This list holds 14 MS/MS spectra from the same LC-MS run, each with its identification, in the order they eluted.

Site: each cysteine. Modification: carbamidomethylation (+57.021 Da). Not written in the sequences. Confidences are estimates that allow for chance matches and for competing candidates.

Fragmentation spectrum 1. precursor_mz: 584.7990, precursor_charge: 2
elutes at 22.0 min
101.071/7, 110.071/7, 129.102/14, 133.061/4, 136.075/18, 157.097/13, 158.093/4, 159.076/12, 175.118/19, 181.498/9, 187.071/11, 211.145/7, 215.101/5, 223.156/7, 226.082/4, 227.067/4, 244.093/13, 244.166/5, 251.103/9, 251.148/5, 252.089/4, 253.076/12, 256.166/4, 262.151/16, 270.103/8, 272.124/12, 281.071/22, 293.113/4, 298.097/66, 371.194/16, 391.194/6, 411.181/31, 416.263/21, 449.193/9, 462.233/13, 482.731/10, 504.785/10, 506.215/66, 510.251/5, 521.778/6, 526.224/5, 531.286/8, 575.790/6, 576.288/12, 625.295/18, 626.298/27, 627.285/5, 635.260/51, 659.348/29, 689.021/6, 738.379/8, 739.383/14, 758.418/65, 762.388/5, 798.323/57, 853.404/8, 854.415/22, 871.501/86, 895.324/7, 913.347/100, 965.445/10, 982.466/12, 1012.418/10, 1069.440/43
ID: CHLVQDLQR
Probability correct: 99%
Molecular formula: C48H81N17O15S; Intensity explained: 34%; Residues whose order the peaks leave open: L7-Q8
Ion assignments: 175.12 y1, 416.26 y3, 531.29 y4, 659.35 y5, 758.42 y6, 871.50 y7, 504.79 y8++, 298.10 b2, 411.18 b3, 510.25 b4, 158.09 y1-NH3, 270.10 a2, 575.79 parent-H2O++, 576.29 parent-NH3++, 101.07 imm Q, 110.07 imm H
Further peaks fit a co-eluting peptide: GEQDLYAESR, charge 2, m/z 584.27; its peaks: 187.07 b2, 262.15 y2, 391.19 y3, 462.23 y4, 625.30 y5, 738.38 y6, 853.40 y7

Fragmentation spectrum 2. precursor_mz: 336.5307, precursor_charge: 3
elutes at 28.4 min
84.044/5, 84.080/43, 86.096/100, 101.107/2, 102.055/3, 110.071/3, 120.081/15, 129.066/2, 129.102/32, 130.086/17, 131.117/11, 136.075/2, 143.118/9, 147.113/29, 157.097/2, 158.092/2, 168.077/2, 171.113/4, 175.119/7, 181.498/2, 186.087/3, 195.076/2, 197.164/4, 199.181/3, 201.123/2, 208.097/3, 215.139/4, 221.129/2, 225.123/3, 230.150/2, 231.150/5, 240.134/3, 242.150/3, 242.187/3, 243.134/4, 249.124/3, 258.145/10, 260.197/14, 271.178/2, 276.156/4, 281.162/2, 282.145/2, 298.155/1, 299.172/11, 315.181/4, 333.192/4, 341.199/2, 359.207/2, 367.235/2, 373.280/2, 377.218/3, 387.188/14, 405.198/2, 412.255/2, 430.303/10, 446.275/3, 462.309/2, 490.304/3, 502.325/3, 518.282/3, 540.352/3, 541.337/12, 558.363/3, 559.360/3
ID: KTFLLEEK
Probability correct: 99%
Molecular formula: C47H78N10O14; Intensity explained: 66%; Residues whose order the peaks leave open: K1-T2
Ion assignments: 147.11 y1, 276.16 y2, 405.20 y3, 518.28 y4, 230.15 b2, 377.22 b3, 490.30 b4, 129.10 y1-H2O, 130.09 y1-NH3, 258.15 y2-H2O, 387.19 y3-H2O, 359.21 b3-H2O, 101.11 a1, 462.31 a4, 215.14 internal LE-CO, 221.13 internal TF-CO, 225.12 internal LE-H2O, 243.13 internal LE, 249.12 internal TF, 84.04 imm E-H2O, 84.08 imm K-NH3, 86.10 imm L/I, 102.06 imm E, 120.08 imm F

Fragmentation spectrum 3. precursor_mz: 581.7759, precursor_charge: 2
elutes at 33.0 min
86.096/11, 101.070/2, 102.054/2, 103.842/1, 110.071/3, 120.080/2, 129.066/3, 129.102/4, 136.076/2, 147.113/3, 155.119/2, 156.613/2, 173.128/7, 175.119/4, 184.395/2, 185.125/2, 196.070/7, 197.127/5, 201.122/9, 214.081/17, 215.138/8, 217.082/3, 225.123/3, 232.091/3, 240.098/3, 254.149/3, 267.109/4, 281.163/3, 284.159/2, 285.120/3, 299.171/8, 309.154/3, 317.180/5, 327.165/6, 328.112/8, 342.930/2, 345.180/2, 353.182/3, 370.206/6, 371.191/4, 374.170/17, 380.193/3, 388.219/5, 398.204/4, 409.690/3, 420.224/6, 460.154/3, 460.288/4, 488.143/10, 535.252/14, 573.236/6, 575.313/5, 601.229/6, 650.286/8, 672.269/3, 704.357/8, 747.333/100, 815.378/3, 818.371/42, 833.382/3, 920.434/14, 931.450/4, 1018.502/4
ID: GSSLAPDDCLK
Probability correct: 99%
Molecular formula: C47H79N13O19S; Intensity explained: 65%; Residues whose order the peaks leave open: G1-S2, C9-L10
Ion assignments: 147.11 y1, 420.22 y3, 535.25 y4, 650.29 y5, 747.33 y6, 374.17 y6++, 818.37 y7, 409.69 y7++, 931.45 y8, 1018.50 y9, 232.09 b3, 345.18 b4, 129.10 y1-H2O, 214.08 b3-H2O, 327.17 b4-H2O, 398.20 b5-H2O, 317.18 a4, 173.13 internal SL-CO, 201.12 internal SL, 328.11 internal PDD, 488.14 internal PDDC, 601.23 internal PDDCL, 86.10 imm L/I

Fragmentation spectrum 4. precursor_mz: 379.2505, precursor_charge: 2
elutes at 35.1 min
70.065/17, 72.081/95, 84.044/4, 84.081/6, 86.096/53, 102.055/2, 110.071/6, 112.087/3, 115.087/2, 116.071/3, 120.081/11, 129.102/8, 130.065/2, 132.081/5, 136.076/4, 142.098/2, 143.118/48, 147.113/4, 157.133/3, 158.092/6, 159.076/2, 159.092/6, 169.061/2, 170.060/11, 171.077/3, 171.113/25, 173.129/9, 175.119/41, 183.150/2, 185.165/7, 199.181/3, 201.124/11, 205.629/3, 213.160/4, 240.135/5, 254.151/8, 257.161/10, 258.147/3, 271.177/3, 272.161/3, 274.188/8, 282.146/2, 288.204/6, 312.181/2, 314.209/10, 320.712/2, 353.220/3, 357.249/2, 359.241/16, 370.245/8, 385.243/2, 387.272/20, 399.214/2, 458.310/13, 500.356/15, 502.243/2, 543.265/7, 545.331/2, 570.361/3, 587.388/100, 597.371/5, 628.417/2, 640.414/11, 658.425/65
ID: VASLLVR
Probability correct: 99%
Molecular formula: C34H64N10O9; Intensity explained: 77%; Residues whose order the peaks leave open: none
Ion assignments: 175.12 y1, 274.19 y2, 387.27 y3, 500.36 y4, 587.39 y5, 658.43 y6, 171.11 b2, 258.15 b3, 158.09 y1-NH3, 257.16 y2-NH3, 570.36 y5-NH3, 640.41 y6-H2O, 320.71 y6-H2O++, 240.14 b3-H2O, 353.22 b4-H2O, 143.12 a2, 370.25 parent-H2O++, 159.08 internal AS, 173.13 internal SL-CO, 185.17 internal LV-CO, 201.12 internal SL, 213.16 internal LV, 254.15 internal ASL-H2O, 272.16 internal ASL, 314.21 internal SLL, 385.24 internal ASLL, 72.08 imm V, 86.10 imm L/I, 112.09 imm R-NH3

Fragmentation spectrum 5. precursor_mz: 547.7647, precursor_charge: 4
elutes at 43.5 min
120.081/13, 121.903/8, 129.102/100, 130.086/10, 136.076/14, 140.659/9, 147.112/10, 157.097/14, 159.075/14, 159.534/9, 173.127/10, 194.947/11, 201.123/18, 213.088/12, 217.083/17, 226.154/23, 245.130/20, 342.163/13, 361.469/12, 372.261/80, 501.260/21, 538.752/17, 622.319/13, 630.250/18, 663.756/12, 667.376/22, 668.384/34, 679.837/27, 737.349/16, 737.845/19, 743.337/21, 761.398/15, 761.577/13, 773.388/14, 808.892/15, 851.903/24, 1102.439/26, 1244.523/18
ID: GVTDISAADDELDDGRADPKK
Probability correct: 90%
Molecular formula: C89H146N26O38; Intensity explained: 56%; Residues whose order the peaks leave open: G1-V2, T3-I5, S6-A8, E11-L12, D13-D18, P19-K20
Ion assignments: 147.11 y1, 372.26 y3, 501.26 y9++, 622.32 y11++, 679.84 y12++, 737.35 y13++, 851.90 y16++, 157.10 b2, 130.09 y1-NH3, 129.10 a2, 159.08 internal SA, 173.13 internal VT-CO, 201.12 internal VT, 213.09 internal DP, 217.08 internal TD, 226.15 internal PK, 737.85 y13++ M+1

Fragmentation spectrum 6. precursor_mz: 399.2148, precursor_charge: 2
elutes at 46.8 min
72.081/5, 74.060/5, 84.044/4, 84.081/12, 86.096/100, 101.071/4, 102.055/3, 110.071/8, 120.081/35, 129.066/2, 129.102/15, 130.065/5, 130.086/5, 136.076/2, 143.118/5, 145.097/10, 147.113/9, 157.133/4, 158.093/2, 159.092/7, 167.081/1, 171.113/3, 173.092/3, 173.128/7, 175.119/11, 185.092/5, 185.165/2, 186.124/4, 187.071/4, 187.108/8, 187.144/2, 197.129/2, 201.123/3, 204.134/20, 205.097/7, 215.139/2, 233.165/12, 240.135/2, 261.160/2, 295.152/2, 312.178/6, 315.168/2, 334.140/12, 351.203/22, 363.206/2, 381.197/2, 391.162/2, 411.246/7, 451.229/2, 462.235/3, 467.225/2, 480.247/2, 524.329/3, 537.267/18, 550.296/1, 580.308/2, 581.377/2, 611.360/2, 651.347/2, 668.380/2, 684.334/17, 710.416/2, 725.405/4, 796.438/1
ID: IFGEFGK
Probability correct: 99%
Molecular formula: C39H56N8O10; Intensity explained: 68%; Residues whose order the peaks leave open: none
Ion assignments: 147.11 y1, 204.13 y2, 351.20 y3, 480.25 y4, 537.27 y5, 684.33 y6, 261.16 b2, 129.10 y1-H2O, 130.09 y1-NH3, 186.12 y2-H2O, 187.11 y2-NH3, 462.24 y4-H2O, 233.17 a2, 187.07 internal GE, 205.10 internal FG, 334.14 internal FGE, 391.16 internal GEFG, 84.04 imm E-H2O, 84.08 imm K-NH3, 86.10 imm L/I, 102.06 imm E, 120.08 imm F
Further peaks fit a co-eluting peptide: EKPSWGLAGGSLVHR, charge 4, m/z 399.22; its peaks: 175.12 y1, 312.18 y2, 411.25 y3, 524.33 y4, 611.36 y5, 668.38 y6, 725.41 y7, 796.44 y8

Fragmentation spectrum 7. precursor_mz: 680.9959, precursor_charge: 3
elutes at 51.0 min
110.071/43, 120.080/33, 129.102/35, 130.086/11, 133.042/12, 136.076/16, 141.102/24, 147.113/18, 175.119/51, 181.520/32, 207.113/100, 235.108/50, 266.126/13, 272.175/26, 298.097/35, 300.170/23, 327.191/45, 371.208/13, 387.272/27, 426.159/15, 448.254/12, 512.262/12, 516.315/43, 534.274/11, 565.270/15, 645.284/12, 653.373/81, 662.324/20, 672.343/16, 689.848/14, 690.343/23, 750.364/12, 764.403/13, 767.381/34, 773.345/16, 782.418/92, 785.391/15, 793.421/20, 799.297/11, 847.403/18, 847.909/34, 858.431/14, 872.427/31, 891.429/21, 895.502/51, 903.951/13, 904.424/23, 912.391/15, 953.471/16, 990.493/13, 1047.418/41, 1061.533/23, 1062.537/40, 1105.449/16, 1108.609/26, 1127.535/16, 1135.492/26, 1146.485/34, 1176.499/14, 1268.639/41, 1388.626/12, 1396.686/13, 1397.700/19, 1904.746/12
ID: SFICHQCGGVIEHEVLR
Probability correct: 99%
Molecular formula: C87H137N27O26S2; Intensity explained: 64%; Residues whose order the peaks leave open: S1-F2, V15-L16
Ion assignments: 175.12 y1, 387.27 y3, 516.32 y4, 653.37 y5, 327.19 y5++, 782.42 y6, 895.50 y7, 448.25 y7++, 1108.61 y10, 1268.64 y11, 1396.69 y12, 767.38 y13++, 847.40 y14++, 565.27 y14+++, 903.95 y15++, 235.11 b2, 645.28 b5, 773.35 b6, 1047.42 b9, 1146.49 b10, 1388.63 b12, 764.40 y6-H2O, 689.85 y12-H2O++, 690.34 y12-NH3++, 207.11 a2, 266.13 internal HQ, 298.10 internal CH, 426.16 internal CHQ, 110.07 imm H, 120.08 imm F, 133.04 imm C(cam), 847.91 y14++ M+1, 1397.70 y12 M+1

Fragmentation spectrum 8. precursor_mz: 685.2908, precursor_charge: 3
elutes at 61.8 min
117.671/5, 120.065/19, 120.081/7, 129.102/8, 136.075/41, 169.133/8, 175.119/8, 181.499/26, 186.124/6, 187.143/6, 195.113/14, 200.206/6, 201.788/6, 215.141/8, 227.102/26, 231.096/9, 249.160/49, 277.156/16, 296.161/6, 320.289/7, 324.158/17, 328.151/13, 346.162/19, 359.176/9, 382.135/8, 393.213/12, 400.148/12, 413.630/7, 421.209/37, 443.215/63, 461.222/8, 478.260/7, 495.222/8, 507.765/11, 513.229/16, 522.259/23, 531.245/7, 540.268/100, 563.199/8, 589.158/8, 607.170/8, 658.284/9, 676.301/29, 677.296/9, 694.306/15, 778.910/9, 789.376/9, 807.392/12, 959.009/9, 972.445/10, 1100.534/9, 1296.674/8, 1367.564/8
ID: LYSGDGTLTGGDDDM(+15.99)PPPET
Probability correct: 90%
Molecular formula: C85H128N20O37S; Intensity explained: 67%; Residues whose order the peaks leave open: L1-Y2, S3-G4, D5-T7, T9-D14, P18-E19
Ion assignments: 120.07 y1, 346.16 y3, 443.22 y4, 540.27 y5, 277.16 b2, 421.21 b4, 694.31 b7, 807.39 b8, 1367.56 b14, 231.10 y2-H2O, 328.15 y3-H2O, 522.26 y5-H2O, 676.30 b7-H2O, 789.38 b8-H2O, 249.16 a2, 393.21 a4, 187.14 internal TL-CO, 195.11 internal PP, 215.14 internal TL, 227.10 internal PE, 324.16 internal PPE, 136.08 imm Y

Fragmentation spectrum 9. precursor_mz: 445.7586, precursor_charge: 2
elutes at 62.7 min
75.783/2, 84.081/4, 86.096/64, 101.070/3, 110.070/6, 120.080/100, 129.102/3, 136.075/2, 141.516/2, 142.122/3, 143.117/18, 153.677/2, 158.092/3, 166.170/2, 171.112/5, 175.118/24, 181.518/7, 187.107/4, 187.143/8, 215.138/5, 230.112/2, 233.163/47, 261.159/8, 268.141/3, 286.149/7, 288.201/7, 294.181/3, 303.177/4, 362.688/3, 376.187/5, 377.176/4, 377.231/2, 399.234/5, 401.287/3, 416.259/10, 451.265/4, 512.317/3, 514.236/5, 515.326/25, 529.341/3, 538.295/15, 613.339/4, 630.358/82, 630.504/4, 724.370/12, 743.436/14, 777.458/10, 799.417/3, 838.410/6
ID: FLDVLQR
Probability correct: 99%
Molecular formula: C41H67N11O11; Intensity explained: 70%; Residues whose order the peaks leave open: none
Ion assignments: 175.12 y1, 303.18 y2, 416.26 y3, 515.33 y4, 630.36 y5, 743.44 y6, 261.16 b2, 376.19 b3, 158.09 y1-NH3, 286.15 y2-NH3, 399.23 y3-NH3, 233.16 a2, 86.10 imm L/I, 101.07 imm Q, 120.08 imm F
Further peaks fit a co-eluting peptide: GLLTINPLHSDR, charge 3, m/z 445.92; its peaks: 171.11 b2, 377.18 y3, 514.24 y4, 724.37 y6, 838.41 y7

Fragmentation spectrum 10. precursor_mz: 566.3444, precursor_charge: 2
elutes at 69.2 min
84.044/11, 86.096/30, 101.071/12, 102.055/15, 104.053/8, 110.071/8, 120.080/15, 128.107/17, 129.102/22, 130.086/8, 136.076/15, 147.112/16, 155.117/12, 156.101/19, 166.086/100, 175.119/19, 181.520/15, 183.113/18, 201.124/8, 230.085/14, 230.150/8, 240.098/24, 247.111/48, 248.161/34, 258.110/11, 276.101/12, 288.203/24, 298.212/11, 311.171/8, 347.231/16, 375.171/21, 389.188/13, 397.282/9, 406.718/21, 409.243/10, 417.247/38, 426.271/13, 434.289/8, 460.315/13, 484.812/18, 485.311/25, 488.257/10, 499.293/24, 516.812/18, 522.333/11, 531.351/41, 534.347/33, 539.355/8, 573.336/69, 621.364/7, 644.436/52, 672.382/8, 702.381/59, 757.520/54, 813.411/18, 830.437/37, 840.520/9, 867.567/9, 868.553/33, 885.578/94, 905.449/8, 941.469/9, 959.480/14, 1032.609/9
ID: VM(+15.99)QLIALVTK
Probability correct: 99%
Molecular formula: C51H94N12O14S; Intensity explained: 50%; Residues whose order the peaks leave open: none
Ion assignments: 147.11 y1, 248.16 y2, 347.23 y3, 460.32 y4, 531.35 y5, 644.44 y6, 757.52 y7, 885.58 y8, 1032.61 y9, 516.81 y9++, 247.11 b2, 375.17 b3, 488.26 b4, 672.38 b6, 129.10 y1-H2O, 130.09 y1-NH3, 230.15 y2-H2O, 867.57 y8-H2O, 868.55 y8-NH3, 434.29 y8-H2O++, 484.81 y9-CH4SO++, 183.11 b2-CH4SO, 311.17 b3-CH4SO, 534.35 parent-CH4SO++, 298.21 internal LIA, 389.19 internal M(+15.99)QL, 397.28 internal IALV, 426.27 internal QLIA, 84.04 imm Q-NH3, 86.10 imm L/I, 101.07 imm Q, 104.05 imm M

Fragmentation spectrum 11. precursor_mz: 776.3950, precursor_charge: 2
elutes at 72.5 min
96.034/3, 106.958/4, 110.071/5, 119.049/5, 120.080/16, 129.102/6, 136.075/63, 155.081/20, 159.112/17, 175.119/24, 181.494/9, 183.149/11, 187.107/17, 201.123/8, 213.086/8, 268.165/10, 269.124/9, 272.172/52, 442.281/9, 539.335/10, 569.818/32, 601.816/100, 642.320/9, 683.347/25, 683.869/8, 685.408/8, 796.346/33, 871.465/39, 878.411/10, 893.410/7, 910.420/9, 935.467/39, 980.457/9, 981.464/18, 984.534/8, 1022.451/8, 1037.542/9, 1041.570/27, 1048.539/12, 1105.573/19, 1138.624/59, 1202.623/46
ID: SVYPGLGENSLLM(+15.99)R
Probability correct: 90%
Molecular formula: C67H110N18O22S; Intensity explained: 66%; Residues whose order the peaks leave open: S1-V2, G7-M13
Ion assignments: 175.12 y1, 935.47 y8, 1048.54 y9, 1105.57 y10, 1202.62 y11, 601.82 y11++, 683.35 y12++, 187.11 b2, 871.47 y8-CH4SO, 1041.57 y10-CH4SO, 1138.62 y11-CH4SO, 569.82 y11-CH4SO++, 159.11 a2, 155.08 internal PG, 201.12 internal SL, 268.17 internal PGL, 136.08 imm Y

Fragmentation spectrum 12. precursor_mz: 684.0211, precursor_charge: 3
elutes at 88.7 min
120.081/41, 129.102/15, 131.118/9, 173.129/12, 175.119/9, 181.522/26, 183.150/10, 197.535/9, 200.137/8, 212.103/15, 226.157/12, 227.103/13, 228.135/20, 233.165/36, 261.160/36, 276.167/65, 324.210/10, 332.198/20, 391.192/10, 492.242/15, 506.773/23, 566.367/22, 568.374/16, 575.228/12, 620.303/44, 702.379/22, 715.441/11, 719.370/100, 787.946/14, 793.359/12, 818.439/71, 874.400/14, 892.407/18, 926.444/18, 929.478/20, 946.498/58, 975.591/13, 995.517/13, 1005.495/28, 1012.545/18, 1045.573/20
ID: LFAVSDDSGLVQVVQTDTR
Probability correct: 99%
Molecular formula: C88H144N24O32; Intensity explained: 65%; Residues whose order the peaks leave open: L1-F2, V4-G9
Ion assignments: 175.12 y1, 276.17 y2, 391.19 y3, 492.24 y4, 620.30 y5, 719.37 y6, 818.44 y7, 946.50 y8, 1045.57 y9, 261.16 b2, 332.20 b3, 892.41 b9, 1005.50 b10, 929.48 y8-NH3, 874.40 b9-H2O, 233.17 a2, 228.14 internal VQ, 120.08 imm F

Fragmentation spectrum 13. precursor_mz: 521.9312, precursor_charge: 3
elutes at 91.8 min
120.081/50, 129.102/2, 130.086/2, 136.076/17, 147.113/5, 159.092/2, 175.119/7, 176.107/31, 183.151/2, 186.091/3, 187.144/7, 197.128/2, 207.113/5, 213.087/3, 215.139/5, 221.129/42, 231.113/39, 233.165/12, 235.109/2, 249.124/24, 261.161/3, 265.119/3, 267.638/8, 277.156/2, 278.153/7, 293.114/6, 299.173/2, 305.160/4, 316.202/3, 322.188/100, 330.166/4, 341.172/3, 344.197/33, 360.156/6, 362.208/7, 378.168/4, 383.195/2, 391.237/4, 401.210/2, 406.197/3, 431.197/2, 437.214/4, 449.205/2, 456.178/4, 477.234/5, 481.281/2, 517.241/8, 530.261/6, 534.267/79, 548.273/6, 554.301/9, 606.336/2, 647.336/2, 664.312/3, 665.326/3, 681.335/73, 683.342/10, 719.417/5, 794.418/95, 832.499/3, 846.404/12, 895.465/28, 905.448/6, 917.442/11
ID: FTEVAVAYEYLMK
Probability correct: 99%
Molecular formula: C74H110N14O21S; Intensity explained: 33%; Residues whose order the peaks leave open: F1-T2
Ion assignments: 147.11 y1, 278.15 y2, 391.24 y3, 554.30 y4, 683.34 y5, 846.40 y6, 917.44 y7, 249.12 b2, 378.17 b3, 477.23 b4, 548.27 b5, 647.34 b6, 129.10 y1-H2O, 130.09 y1-NH3, 665.33 y5-H2O, 231.11 b2-H2O, 360.16 b3-H2O, 530.26 b5-H2O, 221.13 a2, 330.17 internal TEV, 406.20 internal EYL, 456.18 internal YEY, 120.08 imm F, 136.08 imm Y
Further peaks fit a co-eluting peptide: FTLFPDFR, charge 2, m/z 521.77; its peaks: 175.12 y1, 322.19 y2, 362.21 b3, 437.21 y3, 534.27 y4, 681.34 y5, 794.42 y6, 895.47 y7

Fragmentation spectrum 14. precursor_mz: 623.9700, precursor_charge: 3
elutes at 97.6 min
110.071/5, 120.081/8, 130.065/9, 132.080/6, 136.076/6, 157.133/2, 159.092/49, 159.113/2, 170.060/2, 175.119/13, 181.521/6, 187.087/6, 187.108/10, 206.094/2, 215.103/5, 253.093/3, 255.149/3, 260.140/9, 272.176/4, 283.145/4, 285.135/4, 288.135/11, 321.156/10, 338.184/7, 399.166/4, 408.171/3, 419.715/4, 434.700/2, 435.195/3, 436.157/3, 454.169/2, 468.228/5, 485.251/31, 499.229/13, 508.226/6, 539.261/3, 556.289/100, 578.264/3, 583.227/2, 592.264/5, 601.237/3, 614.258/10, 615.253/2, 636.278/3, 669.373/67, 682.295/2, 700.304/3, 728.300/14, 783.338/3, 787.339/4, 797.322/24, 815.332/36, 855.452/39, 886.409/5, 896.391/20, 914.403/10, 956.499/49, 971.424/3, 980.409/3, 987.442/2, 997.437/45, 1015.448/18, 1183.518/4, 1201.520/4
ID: DVFHDNSVTWLAFYR
Probability correct: 99%
Molecular formula: C88H120N22O24; Intensity explained: 89%; Residues whose order the peaks leave open: D1-V2, F3-H4
Ion assignments: 175.12 y1, 338.18 y2, 485.25 y3, 556.29 y4, 669.37 y5, 855.45 y6, 956.50 y7, 215.10 b2, 499.23 b4, 614.26 b5, 728.30 b6, 815.33 b7, 408.17 b7++, 914.40 b8, 1015.45 b9, 508.23 b9++, 1201.52 b10, 321.16 y2-NH3, 468.23 y3-NH3, 539.26 y4-NH3, 419.72 y6-NH3++, 797.32 b7-H2O, 399.17 b7-H2O++, 896.39 b8-H2O, 997.44 b9-H2O, 1183.52 b10-H2O, 592.26 b10-H2O++, 187.11 a2, 700.30 a6, 787.34 a7, 886.41 a8, 253.09 internal HD, 260.14 internal TW-CO, 285.14 internal FH, 288.14 internal TW, 454.17 internal HDNS, 110.07 imm H, 120.08 imm F, 136.08 imm Y, 159.09 imm W

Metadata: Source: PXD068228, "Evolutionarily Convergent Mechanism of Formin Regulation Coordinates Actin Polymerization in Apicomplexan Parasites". The sample comes from Toxoplasma gondii ME49. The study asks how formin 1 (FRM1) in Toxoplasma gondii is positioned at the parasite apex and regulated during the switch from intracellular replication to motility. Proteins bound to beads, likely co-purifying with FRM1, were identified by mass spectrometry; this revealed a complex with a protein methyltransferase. Conditions of this sample: strain: ME49; extract: in-gel tryptic digest. Peptides were generated by digestion with trypsin. Data acquired on Orbitrap Eclipse.